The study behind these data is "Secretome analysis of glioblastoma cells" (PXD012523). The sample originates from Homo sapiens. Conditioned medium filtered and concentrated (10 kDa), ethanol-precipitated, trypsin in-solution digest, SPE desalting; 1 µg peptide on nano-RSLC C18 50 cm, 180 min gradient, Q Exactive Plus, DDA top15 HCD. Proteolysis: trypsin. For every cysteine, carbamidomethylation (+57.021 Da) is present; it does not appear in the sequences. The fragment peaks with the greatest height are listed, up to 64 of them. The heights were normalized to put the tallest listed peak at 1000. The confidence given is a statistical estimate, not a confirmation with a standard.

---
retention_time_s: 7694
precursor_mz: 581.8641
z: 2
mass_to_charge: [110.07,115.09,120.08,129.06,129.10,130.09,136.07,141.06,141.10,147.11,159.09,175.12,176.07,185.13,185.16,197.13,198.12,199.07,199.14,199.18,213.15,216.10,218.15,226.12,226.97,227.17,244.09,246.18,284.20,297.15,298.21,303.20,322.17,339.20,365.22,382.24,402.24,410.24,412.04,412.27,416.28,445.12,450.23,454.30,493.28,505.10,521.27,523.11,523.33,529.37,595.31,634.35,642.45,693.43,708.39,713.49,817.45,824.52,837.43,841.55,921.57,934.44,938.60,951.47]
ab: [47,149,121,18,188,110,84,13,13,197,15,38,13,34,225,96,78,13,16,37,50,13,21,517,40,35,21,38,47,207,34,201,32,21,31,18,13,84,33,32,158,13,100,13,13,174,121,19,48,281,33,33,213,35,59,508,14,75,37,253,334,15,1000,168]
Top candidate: [Gln->pyro-Glu]-QLPQAIIIGVK
Match confidence: very high, 99%
Next best: -
Mods: cyclisation to pyroglutamate on the N-terminus | Elemental formula: C55H95N13O14 | Theoretical neutral mass: 1161.7121 Da | Explained intensity: 75% | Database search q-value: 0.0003 | Precursor neutral mass: 1161.714 Da
Peak assignments: 147.11 is y1; 246.18 is y2; 303.20 is y3; 416.28 is y4; 529.37 is y5; 642.45 is y6; 713.49 is y7; 841.55 is y8; 938.60 is y9; 322.17 is b3; 450.23 is b4; 521.27 is b5; 634.35 is b6; 129.10 is y1-H2O; 130.09 is y1-NH3; 824.52 is y8-NH3; 921.57 is y9-NH3; 197.13 is a2; 493.28 is a5; 185.13 is int(AI); 198.12 is int(PQ-CO); 199.18 is int(II-CO); 226.12 is int(PQ); 227.17 is int(II); 284.20 is int(IIG); 297.15 is int(PQA); 298.21 is int(AII); 339.20 is int(LPQ); 410.24 is int(LPQA)